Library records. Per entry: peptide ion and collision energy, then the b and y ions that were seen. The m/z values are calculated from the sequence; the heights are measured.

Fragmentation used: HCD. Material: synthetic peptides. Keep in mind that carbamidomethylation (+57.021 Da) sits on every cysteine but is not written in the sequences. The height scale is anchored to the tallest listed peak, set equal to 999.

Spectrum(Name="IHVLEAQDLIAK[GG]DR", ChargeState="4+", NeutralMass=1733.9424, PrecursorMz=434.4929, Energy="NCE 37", peaks=[(175.1190, 360, "y1"), (251.1503, 639, "b2"), (277.1678, 20, "y6^3"), (290.1459, 170, "y2"), (302.1641, 30, "y4^2"), (350.2187, 709, "b3"), (358.7061, 30, "y5^2"), (463.3027, 170, "b4"), (532.2838, 320, "y3"), (592.3453, 210, "b5"), (603.3209, 999, "y4"), (663.3824, 80, "b6"), (716.4050, 350, "y5"), (829.4890, 70, "y6"), (906.4680, 50, "b8"), (944.5160, 50, "y7")])

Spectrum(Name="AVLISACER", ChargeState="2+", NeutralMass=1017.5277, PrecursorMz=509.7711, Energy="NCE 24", peaks=[(171.1128, 360, "b2"), (175.1190, 10, "y1"), (284.1969, 460, "b3"), (368.1763, 30, "y6^2"), (397.2809, 80, "b4"), (424.7184, 170, "y7^2"), (464.1922, 50, "y3"), (474.2526, 10, "y8^2"), (484.3130, 20, "b5"), (535.2293, 140, "y4"), (622.2614, 999, "y5"), (735.3454, 509, "y6"), (848.4294, 440, "y7")])

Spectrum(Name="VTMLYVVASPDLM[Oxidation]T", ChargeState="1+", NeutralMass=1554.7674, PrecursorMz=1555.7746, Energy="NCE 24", peaks=[(592.2647, 999, "y5"), (608.3112, 140, "b5"), (679.2967, 729, "y6"), (707.3796, 260, "b6"), (750.3339, 509, "y7"), (806.4481, 270, "b7"), (849.4022, 360, "y8"), (877.4852, 400, "b8"), (948.4706, 130, "y9"), (964.5172, 500, "b9"), (1289.6810, 140, "b12"), (1436.7164, 120, "b13")])

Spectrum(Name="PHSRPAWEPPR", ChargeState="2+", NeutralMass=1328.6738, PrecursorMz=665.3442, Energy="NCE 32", peaks=[(175.1190, 210, "y1"), (235.1190, 210, "b2"), (272.1717, 50, "y2"), (369.2245, 999, "y3"), (478.2521, 110, "b4"), (529.7620, 60, "b9^2"), (548.2883, 80, "y9^2"), (616.8178, 110, "y10^2"), (832.4213, 60, "b7"), (852.4363, 250, "y7"), (961.4639, 809, "b8")])

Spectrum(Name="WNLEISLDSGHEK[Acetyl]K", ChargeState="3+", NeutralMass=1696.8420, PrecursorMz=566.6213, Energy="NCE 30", peaks=[(147.1128, 110, "y1"), (292.1635, 70, "y4^2"), (301.1295, 490, "b2"), (317.2183, 230, "y2"), (320.6743, 40, "y5^2"), (364.1903, 270, "y6^2"), (414.2136, 80, "b3"), (421.7038, 150, "y7^2"), (446.2609, 130, "y3"), (478.2458, 240, "y8^2"), (521.7618, 929, "y9^2"), (543.2562, 50, "b4"), (578.3038, 999, "y10^2"), (583.3198, 120, "y4"), (640.3413, 180, "y5"), (642.8251, 509, "y11^2"), (699.3672, 659, "y12^2"), (727.3734, 410, "y6"), (756.3887, 350, "y13^2"), (776.3755, 30, "b13^2"), (842.4003, 639, "y7"), (955.4843, 290, "y8"), (1042.5164, 709, "y9"), (1155.6005, 260, "y10"), (1284.6431, 110, "y11")])

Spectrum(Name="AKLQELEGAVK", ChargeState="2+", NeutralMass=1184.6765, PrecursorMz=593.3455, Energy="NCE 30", peaks=[(147.1128, 999, "y1"), (200.1394, 320, "b2"), (246.1812, 390, "y2"), (313.2234, 220, "b3"), (317.2183, 160, "y3"), (374.2398, 410, "y4"), (435.2400, 80, "b8^2"), (503.2824, 190, "y5"), (557.8270, 40, "y10^2"), (570.3246, 50, "b5"), (616.3665, 380, "y6"), (683.4086, 80, "b6"), (745.4091, 450, "y7"), (812.4512, 210, "b7"), (869.4727, 260, "b8"), (873.4677, 639, "y8"), (940.5098, 829, "b9"), (986.5517, 999, "y9"), (1039.5782, 659, "b10")])

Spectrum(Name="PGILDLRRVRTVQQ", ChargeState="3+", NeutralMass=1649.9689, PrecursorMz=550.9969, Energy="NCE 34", peaks=[(147.0764, 277, "y1"), (155.0815, 492, "b2"), (268.1656, 230, "b3"), (275.1350, 31, "y2"), (381.2496, 46, "b4"), (443.7645, 61, "y7^2"), (461.2851, 46, "b8^2"), (496.2766, 353, "b5"), (521.8151, 15, "y8^2"), (578.3571, 999, "y9^2"), (588.8698, 15, "b10^2"), (635.8705, 123, "y10^2"), (688.9279, 77, "b12^2"), (692.4126, 230, "y11^2"), (730.4206, 123, "y6"), (748.9547, 138, "y12^2"), (752.9572, 61, "b13^2"), (777.4653, 784, "y13^2")])

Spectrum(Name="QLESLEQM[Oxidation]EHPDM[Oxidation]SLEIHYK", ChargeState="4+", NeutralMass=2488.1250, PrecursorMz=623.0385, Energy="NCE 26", peaks=[(147.1128, 160, "y1"), (242.1499, 260, "b2"), (310.1761, 220, "y2"), (371.1925, 140, "b3"), (401.7265, 60, "y6^2"), (445.2425, 60, "y7^2"), (447.2350, 240, "y3"), (458.2245, 60, "b4"), (462.5555, 40, "y11^3"), (554.5815, 80, "y13^3"), (560.3191, 320, "y4"), (597.2676, 440, "y14^3"), (624.8001, 420, "y10^2"), (640.2819, 559, "y15^3"), (677.9765, 599, "y16^3"), (689.3617, 999, "y5"), (693.3295, 200, "y11^2"), (706.9872, 579, "y17^3"), (750.0014, 220, "y18^3"), (757.8508, 240, "y12^2"), (802.4457, 200, "y6"), (831.3685, 659, "y13^2"), (844.3505, 80, "b14^2"), (889.4778, 80, "y7"), (895.3978, 659, "y14^2"), (959.9191, 859, "y15^2"), (1016.4612, 60, "y16^2"), (1059.9772, 60, "y17^2")])

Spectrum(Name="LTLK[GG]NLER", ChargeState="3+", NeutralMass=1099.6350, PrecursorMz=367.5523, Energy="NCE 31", peaks=[(175.1190, 350, "y1"), (209.1264, 20, "y3^2"), (215.1390, 230, "b2"), (304.1616, 450, "y2"), (387.2169, 70, "y5^2"), (417.2456, 390, "y3"), (443.7589, 60, "y6^2"), (494.2827, 20, "y7^2"), (531.2885, 999, "y4"), (570.3610, 20, "b4"), (773.4265, 450, "y5"), (886.5105, 30, "y6")])